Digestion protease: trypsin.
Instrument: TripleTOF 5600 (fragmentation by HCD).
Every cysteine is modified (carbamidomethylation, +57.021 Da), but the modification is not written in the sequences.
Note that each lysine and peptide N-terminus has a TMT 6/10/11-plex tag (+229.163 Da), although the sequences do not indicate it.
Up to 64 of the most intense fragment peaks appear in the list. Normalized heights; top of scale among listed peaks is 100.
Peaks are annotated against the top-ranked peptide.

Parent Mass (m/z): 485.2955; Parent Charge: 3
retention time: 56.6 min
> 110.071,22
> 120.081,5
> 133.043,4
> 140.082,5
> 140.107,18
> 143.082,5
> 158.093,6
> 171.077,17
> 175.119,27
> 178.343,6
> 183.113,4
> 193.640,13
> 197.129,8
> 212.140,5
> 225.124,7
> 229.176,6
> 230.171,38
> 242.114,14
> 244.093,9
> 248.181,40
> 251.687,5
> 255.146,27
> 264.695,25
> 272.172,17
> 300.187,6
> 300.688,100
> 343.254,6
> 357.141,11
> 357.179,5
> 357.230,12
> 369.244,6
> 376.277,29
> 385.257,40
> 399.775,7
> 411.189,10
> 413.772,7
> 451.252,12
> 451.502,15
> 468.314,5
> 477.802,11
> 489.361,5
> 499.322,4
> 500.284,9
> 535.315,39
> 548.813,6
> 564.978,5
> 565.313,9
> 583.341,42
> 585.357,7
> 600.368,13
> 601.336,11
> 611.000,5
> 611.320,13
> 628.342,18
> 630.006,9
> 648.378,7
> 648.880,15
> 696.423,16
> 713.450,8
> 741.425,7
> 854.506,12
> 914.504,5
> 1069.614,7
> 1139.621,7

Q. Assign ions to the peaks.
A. 175.119 = y1, 272.172 = y2, 385.257 = y3, 500.284 = y4, 628.342 = y5, 741.425 = y6, 854.506 = y7, 193.640 = b1++, 600.368 = b3, 300.688 = b3++, 713.450 = b4, 357.230 = b4++, 413.772 = b5++, 477.802 = b6++, 1069.614 = b7, 535.315 = b7++, 158.093 = y1-NH3, 255.146 = y2-NH3, 611.320 = y5-NH3, 468.314 = b2-NH3, 583.341 = b3-NH3, 696.423 = b4-NH3, 244.093 = int(QD), 357.179 = int(IQD), 230.171 = intact tag

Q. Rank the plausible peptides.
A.
- RVDLIQDLPR (99%)

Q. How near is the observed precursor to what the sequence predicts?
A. Theoretical m/z = 485.2945, thus error = +2.1 ppm.

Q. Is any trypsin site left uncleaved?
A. Missed cleavage count: 1; located after R1.